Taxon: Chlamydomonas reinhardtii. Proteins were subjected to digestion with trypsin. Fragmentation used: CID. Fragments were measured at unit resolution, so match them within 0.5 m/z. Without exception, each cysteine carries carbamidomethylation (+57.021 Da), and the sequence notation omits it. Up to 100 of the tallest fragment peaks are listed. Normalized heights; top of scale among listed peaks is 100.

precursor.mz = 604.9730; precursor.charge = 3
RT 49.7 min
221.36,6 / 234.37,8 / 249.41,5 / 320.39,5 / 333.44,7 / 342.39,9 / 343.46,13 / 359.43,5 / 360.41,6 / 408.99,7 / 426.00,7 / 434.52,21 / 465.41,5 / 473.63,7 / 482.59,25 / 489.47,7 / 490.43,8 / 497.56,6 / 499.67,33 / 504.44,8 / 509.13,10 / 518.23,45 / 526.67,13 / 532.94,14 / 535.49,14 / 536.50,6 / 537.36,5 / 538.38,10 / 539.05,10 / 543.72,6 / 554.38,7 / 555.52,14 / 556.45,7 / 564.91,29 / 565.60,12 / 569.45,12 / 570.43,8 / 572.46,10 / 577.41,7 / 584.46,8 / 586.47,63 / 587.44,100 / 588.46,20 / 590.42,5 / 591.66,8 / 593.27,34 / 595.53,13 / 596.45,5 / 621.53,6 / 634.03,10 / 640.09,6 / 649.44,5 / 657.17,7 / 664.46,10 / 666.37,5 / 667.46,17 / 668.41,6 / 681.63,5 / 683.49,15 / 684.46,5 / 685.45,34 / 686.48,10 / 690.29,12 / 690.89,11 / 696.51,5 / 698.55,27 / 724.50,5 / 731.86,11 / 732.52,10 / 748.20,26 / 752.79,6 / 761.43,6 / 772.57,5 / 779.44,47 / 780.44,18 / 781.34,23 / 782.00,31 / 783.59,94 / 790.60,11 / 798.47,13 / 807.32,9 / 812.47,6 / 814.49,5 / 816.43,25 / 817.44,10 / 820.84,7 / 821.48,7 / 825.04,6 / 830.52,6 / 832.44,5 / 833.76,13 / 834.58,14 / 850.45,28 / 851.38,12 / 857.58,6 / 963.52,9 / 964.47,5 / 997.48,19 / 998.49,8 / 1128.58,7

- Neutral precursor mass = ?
  It comes to 1811.897 Da, via (m/z − 1.00728) × 3.

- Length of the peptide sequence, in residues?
  A total of 17 residues.

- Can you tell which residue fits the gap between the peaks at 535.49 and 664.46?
  Observed 128.97, residue mass 129.04, matched to glutamate (E).

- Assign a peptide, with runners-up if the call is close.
  TATVQAIMFADETTVSK (almost certain, 99%)

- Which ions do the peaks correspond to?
  y7 (779.44) | b10++ (518.23) | b7 (685.45) | y9++ (499.67) | y10++ (564.91) | y8 (850.45) | b9++ (482.59) | b8 (816.43) | y9 (997.48) | y7 isotope (780.44) | b7-H2O (667.46) | y5 (535.49) | b8-H2O (798.47) | b13++ (690.29) | y8 isotope (851.38) | b14-H2O++ (731.86) | b15++ (790.60) | b8 isotope (817.44) | b7 isotope (686.48) | y6 (664.46) | b6 (572.46) | b9 (963.52) | y9 isotope (998.49) | b6-H2O (554.38) | y10 (1128.58) | y11++ (621.53) | y5 isotope (536.50) | y8-H2O (832.44) | b9 isotope (964.47)

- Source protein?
  aspartate--tRNA ligase (CHLRE_06g279150v5, A8J1X8), residues 124 to 140.